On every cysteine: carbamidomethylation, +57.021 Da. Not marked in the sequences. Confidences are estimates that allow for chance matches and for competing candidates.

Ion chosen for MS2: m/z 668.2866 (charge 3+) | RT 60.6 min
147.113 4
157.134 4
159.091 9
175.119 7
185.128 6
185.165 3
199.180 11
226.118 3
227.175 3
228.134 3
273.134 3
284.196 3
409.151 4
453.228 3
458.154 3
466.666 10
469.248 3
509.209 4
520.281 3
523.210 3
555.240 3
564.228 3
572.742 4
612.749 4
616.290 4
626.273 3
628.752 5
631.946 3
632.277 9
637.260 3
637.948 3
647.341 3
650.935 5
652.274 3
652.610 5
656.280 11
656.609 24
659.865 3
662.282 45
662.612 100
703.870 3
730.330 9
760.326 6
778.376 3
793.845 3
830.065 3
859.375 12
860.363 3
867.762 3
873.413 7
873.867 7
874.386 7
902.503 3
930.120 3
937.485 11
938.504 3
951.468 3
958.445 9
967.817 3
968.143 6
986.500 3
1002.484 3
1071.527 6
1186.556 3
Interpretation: QQCFSKDIVENYFMR + a calcium ion in place of two protons (+37.947 Da) (site open)
Match confidence: fairly high
Taxon: Homo sapiens
Ions assigned: y1 +R (175.119); y3 +FM (453.228); y4 +Y (616.290); y5 +N (730.330); y6 +E (859.375); y7 +V (958.445); y8 +I (1071.527); y9++ +D(+37.95) (612.749); y12++ +FSK (793.845); y13++ +C (873.867); b4 (564.228); b7++ +SKD(+37.95) (466.666); b8++ +I (523.210); b9++ +V (572.742); b10++ +E (637.260); b7-NH3++ (458.154); b10-NH3++ (628.752); precursor-H2O+++ (662.282); precursor-NH3+++ (662.612)

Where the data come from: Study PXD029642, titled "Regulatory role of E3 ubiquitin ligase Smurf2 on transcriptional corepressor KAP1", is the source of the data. The sample was prepared from Homo sapiens. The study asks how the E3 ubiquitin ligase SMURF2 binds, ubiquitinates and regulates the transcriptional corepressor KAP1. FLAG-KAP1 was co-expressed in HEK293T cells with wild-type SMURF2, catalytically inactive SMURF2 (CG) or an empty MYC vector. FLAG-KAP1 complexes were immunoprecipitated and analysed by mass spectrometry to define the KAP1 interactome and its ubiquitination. Cleavage enzyme: trypsin. Tandem mass spectra were obtained on Q Exactive by means of HCD fragmentation.